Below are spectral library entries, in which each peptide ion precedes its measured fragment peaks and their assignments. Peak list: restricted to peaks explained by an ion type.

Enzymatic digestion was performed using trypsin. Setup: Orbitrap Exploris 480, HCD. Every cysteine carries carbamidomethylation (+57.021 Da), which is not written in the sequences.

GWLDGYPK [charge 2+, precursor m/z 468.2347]
129.102; 16 = y1-H2O
130.087; 6 = y1-NH3
136.076; 14 = Y immonium
147.113; 17 = y1
159.092; 7 = W immonium
201.124; 7 = LD-CO internal
216.113; 68 = a2
226.098; 5 = b2-H2O
226.155; 17 = y2-H2O
229.118; 5 = LD internal
244.109; 57 = b2
244.165; 100 = y2
286.141; 8 = LDG internal
336.121; 3 = DGY internal
407.227; 4 = y3
464.251; 18 = y4
579.276; 21 = y5
692.361; 44 = y6
Probability: 99%